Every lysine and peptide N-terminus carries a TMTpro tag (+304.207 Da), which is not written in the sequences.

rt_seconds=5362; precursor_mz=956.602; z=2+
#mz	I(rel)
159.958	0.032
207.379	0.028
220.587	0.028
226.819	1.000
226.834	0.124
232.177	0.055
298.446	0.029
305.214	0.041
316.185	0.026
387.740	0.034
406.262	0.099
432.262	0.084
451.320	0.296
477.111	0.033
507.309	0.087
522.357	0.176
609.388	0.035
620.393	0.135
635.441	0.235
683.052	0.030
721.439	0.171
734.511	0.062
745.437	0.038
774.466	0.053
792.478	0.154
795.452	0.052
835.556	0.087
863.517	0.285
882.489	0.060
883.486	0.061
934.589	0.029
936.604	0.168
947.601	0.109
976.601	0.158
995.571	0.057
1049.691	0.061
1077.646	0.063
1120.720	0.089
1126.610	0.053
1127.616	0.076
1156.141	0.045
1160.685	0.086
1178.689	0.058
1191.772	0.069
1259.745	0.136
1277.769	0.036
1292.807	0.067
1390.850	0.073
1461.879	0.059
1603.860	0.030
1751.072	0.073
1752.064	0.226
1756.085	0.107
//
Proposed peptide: TTLTAAITTVLAK, confident
Precursor neutral mass: 1911.189 Da
Order not fixed by the main ion series: none
Fragment ions:
tag ion 305.214
internal-TLT 316.185
b1 406.262
y1 451.320
b2 507.309
y2 522.357
b3 620.393
y3 635.441
b4 721.439
y4 734.511
b5-H2O 774.466
b5 792.478
y5 835.556
b6 863.517
y6 936.604
prec-H2O^2+ 947.601
b7 976.601
y7 1049.691
b8 1077.646
y8 1120.720
b9-H2O 1160.685
b9 1178.689
y9 1191.772
b10-H2O 1259.745
b10 1277.769
y10 1292.807
b11 1390.850
b12 1461.879

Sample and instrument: Digestion protease: trypsin. Spectrometer: Orbitrap Fusion Lumos.